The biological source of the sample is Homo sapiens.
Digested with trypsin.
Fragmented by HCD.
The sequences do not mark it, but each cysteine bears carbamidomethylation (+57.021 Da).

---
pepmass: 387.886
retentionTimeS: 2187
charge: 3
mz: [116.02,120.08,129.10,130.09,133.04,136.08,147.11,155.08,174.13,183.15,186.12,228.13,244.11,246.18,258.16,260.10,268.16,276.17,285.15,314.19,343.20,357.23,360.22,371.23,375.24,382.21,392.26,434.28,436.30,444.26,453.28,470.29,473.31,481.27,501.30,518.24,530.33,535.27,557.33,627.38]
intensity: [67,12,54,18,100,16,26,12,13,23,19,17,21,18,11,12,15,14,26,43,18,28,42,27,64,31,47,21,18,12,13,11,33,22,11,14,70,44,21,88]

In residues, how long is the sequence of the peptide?
It has 10 residues.

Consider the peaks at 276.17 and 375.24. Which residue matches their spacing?
The spacing of 99.07 matches valine (V), whose residue mass is 99.07.

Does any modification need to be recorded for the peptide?
None.

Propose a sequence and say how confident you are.
KFVCPGINVK - secure, 99%

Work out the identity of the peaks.
120.08: imm F; 129.10: y1-H2O; 130.09: y1-NH3; 133.04: imm C(cam); 147.11: y1; 155.08: internal PG; 228.13: internal IN; 246.18: y2; 258.16: b2-H2O; 260.10: internal VC; 268.16: internal PGI; 276.17: b2; 285.15: internal GIN; 314.19: y6++; 343.20: y3-NH3; 357.23: b3-H2O; 360.22: y3; 375.24: b3; 382.21: precursor-NH3+++; 473.31: y4; 481.27: internal PGINV; 518.24: b4-NH3; 530.33: y5; 535.27: b4; 627.38: y6

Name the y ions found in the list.
y1, y2, y3, y4, y5 and y6.

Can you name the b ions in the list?
b2, b3 and b4.